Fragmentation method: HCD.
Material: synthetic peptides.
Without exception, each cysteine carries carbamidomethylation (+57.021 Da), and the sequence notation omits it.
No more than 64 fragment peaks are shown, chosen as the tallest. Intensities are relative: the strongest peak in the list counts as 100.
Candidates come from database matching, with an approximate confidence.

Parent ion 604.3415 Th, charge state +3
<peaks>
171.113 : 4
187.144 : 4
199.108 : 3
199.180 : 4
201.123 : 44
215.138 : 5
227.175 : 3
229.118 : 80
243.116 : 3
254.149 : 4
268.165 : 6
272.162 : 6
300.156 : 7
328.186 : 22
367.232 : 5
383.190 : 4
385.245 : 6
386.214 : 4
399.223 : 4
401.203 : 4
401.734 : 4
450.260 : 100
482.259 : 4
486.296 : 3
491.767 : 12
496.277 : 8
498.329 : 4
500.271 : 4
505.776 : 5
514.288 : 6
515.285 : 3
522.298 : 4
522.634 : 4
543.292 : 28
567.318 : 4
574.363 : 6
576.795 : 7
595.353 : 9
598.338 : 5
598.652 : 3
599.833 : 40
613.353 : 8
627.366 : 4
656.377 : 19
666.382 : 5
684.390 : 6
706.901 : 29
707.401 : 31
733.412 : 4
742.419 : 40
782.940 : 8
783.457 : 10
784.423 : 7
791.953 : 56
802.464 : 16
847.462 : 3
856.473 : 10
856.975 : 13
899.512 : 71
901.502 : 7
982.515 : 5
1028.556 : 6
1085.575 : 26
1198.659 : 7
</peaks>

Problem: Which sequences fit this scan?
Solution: VEVATLLGEPPMASLRK
Estimated probability: 99%

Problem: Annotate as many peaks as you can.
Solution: 171.113 int VA, 187.144 int TL-CO, 199.180 int LL-CO, 201.123 a2, 215.138 int TL, 227.175 int LL, 229.118 b2, 254.149 int VAT-H2O, 272.162 int VAT, 300.156 int EVA, 328.186 b3, 385.245 int VATL, 399.223 b4, 401.203 int EVAT, 401.734 y7 2+, 450.260 y8 2+, 482.259 b5-H2O, 500.271 b5, 505.776 y9-H2O 2+, 543.292 y10 2+, 574.363 y5, 598.338 p-H2O 3+, 599.833 y11 2+, 613.353 b6, 656.377 y12 2+, 706.901 y13 2+, 707.401 y13 2+ isotope, 733.412 y14-H2O 2+, 742.419 y14 2+, 782.940 y15-H2O 2+, 783.457 b8, 791.953 y15 2+, 802.464 y7, 847.462 y16-H2O 2+, 856.473 y16 2+, 856.975 y16 2+ isotope, 899.512 y8, 1028.556 y9, 1085.575 y10, 1198.659 y11

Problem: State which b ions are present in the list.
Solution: b2, b3, b4, b5, b6 and b8.

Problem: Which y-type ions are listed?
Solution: y5, y7, y8, y9, y10, y11, y12, y13, y14, y15 and y16.